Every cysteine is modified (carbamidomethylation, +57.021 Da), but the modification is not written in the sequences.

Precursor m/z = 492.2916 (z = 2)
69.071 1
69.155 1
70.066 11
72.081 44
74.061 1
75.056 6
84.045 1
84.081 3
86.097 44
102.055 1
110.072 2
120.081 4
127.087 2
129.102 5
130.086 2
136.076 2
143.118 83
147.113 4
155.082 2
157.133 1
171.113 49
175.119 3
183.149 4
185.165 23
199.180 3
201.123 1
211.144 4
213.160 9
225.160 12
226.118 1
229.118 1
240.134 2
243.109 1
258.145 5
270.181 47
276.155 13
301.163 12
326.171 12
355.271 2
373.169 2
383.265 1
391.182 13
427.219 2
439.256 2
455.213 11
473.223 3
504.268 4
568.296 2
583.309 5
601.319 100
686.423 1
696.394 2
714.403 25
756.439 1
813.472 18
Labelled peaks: 147.113 = y(1) +K, 276.155 = y(2) +E, 391.182 = y(3) +D, 504.268 = y(4) +L, 601.319 = y(5) +P, 301.163 = y(5)++, 714.403 = y(6) +I, 813.472 = y(7) +V, 171.113 = b(2) +GI, 270.181 = b(3) +V, 383.265 = b(4) +I, 129.102 = y(1)-H2O, 130.086 = y(1)-NH3, 258.145 = y(2)-H2O, 373.169 = y(3)-H2O, 583.309 = y(5)-H2O, 696.394 = y(6)-H2O, 143.118 = a(2), 355.271 = a(4), 183.149 = int. IP-CO, 185.165 = int. IV-CO, 201.123 = int. LD-CO, 211.144 = int. IP, 213.160 = int. IV, 229.118 = int. LD, 326.171 = int. PLD, 439.256 = int. IPLD, 455.213 = int. PLDE, 70.066 = imm P, 72.081 = imm V, 84.045 = imm E-H2O, 84.081 = imm K-NH3, 86.097 = imm L/I, 102.055 = imm E
Top hit: GIVIPLDEK - secure
Mass error: -1.3 ppm
Share of listed intensity explained: 91%
Bond coverage: 7 of 8

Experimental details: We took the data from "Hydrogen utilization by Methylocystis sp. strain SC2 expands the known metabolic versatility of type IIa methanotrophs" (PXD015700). The sample under study is from Methylocystis hydrogenophila. Experimental condition: strain: SC2; material: cells. Digest: trypsin. The instrument was Q Exactive.